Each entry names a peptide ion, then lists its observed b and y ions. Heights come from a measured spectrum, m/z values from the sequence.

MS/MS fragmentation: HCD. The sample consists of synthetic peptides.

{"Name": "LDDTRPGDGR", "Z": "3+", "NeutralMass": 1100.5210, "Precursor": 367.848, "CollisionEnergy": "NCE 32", "masses": [175.119,229.118,232.140,379.699,437.212,494.726,501.242], "heights": [13,3,51,100,27,69,23], "annotation": ["y1+","b2+","y2+","y7++","y8++","y9++","y5+"]}

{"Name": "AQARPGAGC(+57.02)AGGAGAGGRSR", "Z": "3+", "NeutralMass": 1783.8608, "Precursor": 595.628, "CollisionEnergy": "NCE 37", "masses": [175.119,200.103,262.151,271.140,330.680,366.199,394.710,423.220,427.241,435.206,458.739,470.725,499.235,527.746,532.295,567.265,631.294,660.354,679.821,709.374,762.366,788.412,845.434,869.405,940.442,1054.485], "heights": [10,30,7,4,10,7,10,12,25,11,7,4,9,12,8,6,13,16,100,12,6,6,13,13,6,11], "annotation": ["y1+","b2+","y2+","b3+","y7++","y8++","y9++","y10++","b4+","b9++","y11++","b10++","b11++","b12++","y5+","y13++","y15++","y7+","y16++","b8+","b18++","y9+","y10+","b9+","b10+","b12+"]}

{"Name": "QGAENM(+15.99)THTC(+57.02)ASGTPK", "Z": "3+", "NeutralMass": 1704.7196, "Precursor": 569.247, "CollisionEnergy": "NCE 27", "masses": [147.113,186.087,244.166,245.137,257.124,345.213,386.167,402.235,411.195,443.180,479.724,489.267,493.703,530.248,560.304,603.766,660.787,681.264,720.334,725.308,731.788,760.827,780.314,789.338,821.382,958.441,1059.489], "heights": [2,8,29,1,5,1,2,2,5,1,15,8,1,40,10,46,100,1,10,31,3,23,6,29,13,4,2], "annotation": ["y1+","b2+","y2+","y5++","b3+","y3+","b4+","y4+","y8++","b8++","y9++","y5+","b9++","y10++","y6+","y11++","y12++","b13++","y7+","y13++","b14++","y14++","b15++","y15++","y8+","y9+","y10+"]}

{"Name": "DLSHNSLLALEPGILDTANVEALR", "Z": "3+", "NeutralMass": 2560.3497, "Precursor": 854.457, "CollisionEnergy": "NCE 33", "masses": [175.119,229.118,288.203,294.179,351.201,359.240,440.730,453.209,476.248,488.283,532.790,587.351,597.312,654.284,674.349,684.878,701.394,767.368,772.431,873.479,880.452,951.489,988.506,1064.573,1101.590,1193.616,1214.674,1271.695,1368.748], "heights": [23,10,9,6,14,21,8,5,19,22,6,7,7,20,7,87,34,37,34,67,56,99,100,43,74,70,8,21,69], "annotation": ["y1+","b2+","y2+","y5++","y6++","y3+","b8++","b4+","b9++","y4+","b10++","y5+","b11++","b6+","b13++","y13++","y6+","b7+","y7+","y8+","b8+","b9+","y9+","b10+","y10+","b11+","y11+","y12+","y13+"]}

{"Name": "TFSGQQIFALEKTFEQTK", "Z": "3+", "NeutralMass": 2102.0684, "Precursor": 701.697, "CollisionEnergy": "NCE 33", "masses": [147.113,248.160,249.123,376.219,505.262,671.356,727.898,753.378,791.927,881.473,884.467,927.983,928.465,1010.515,1123.599,1194.636,1341.705], "heights": [58,18,77,9,11,27,18,31,23,21,31,100,80,24,26,32,44], "annotation": ["y1+","y2+","b2+","y3+","y4+","y11++","y12++","y6+","y13++","y7+","y15++","y16++","b16++","y8+","y9+","y10+","y11+"]}

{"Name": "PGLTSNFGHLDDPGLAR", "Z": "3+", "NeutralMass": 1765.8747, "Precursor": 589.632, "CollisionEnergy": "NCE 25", "masses": [155.081,175.119,246.156,257.161,268.166,369.213,456.222,497.259,512.764,513.314,525.770,570.278,570.288,599.304,627.791,656.326,699.842,743.368,750.365,774.378,806.908,835.418,856.452], "heights": [41,11,4,4,22,10,28,7,14,100,7,18,18,12,78,13,32,25,64,14,34,74,15], "annotation": ["b2+","y1+","y2+","y5++","b3+","b4+","b9++","y9++","b10++","y5+","y10++","b11++","b6+","y11++","b12++","y12++","y13++","y7+","y14++","b8+","y15++","y16++","y8+"]}

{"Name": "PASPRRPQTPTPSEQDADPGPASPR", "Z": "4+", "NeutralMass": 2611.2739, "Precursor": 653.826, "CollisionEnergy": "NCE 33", "masses": [169.097,175.119,264.150,272.172,341.188,359.204,398.701,430.241,527.294,582.624,584.315,595.325,681.368,687.368,751.889,796.395,815.918,873.432,908.950,966.464], "heights": [6,5,21,5,56,8,6,4,27,10,35,39,100,29,53,10,22,39,14,71], "annotation": ["b2+","y1+","y5++","y2+","y7++","y3+","y8++","y4+","y5+","b16+++","y6+","b11++","y7+","b13++","b14++","y8+","b15++","b16++","b17++","b18++"]}

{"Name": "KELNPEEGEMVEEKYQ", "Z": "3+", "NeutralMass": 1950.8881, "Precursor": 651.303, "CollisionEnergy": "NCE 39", "masses": [104.051,147.076,258.145,310.140,371.229,438.235,485.272,567.277,582.325,696.320,711.367,795.388,840.410,897.431,1026.474,1157.514], "heights": [36,100,25,38,12,39,32,26,5,30,15,16,10,14,29,6], "annotation": ["immonium M","y1+","b2+","y2+","b3+","y3+","b4+","y4+","b5+","y5+","b6+","y6+","b7+","b8+","b9+","b10+"]}

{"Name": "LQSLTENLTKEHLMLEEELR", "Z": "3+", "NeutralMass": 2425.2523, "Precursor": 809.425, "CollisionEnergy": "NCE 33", "masses": [175.119,242.150,288.203,329.182,546.288,585.303,675.331,713.872,764.395,788.415,877.959,919.455,942.480,993.004,1032.539,1049.546,1093.062,1169.598,1298.641], "heights": [44,100,36,37,14,12,11,9,11,32,29,73,33,70,67,30,96,43,32], "annotation": ["y1+","b2+","y2+","b3+","y4+","y9++","y5+","y11++","y12++","y6+","y14++","y7+","y15++","y16++","y8+","y17++","y18++","y9+","y10+"]}

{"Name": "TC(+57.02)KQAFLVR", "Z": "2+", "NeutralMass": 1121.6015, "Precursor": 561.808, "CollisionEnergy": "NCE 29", "masses": [175.119,262.086,274.187,387.271,390.181,431.269,511.284,518.239,534.340,589.276,605.377,733.436,736.345,849.429,861.531,948.497,1021.561], "heights": [35,54,7,10,8,43,37,16,21,5,58,100,1,1,78,1,1], "annotation": ["y1+","b2+","y2+","y3+","b3+","y7++","y8++","b4+","y4+","b5+","y5+","y6+","b6+","b7+","y7+","b8+","y8+"]}

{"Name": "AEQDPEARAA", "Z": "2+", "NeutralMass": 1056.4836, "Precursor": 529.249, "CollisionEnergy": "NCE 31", "masses": [161.092,201.087,307.666,317.193,329.146,365.180,388.230,429.209,444.173,517.273,614.326,729.353,857.411,968.443], "heights": [1,15,16,4,3,1,14,1,5,4,100,21,18,1], "annotation": ["y2+","b2+","y6++","y3+","b3+","y7++","y4+","y8++","b4+","y5+","y6+","y7+","y8+","b9+"]}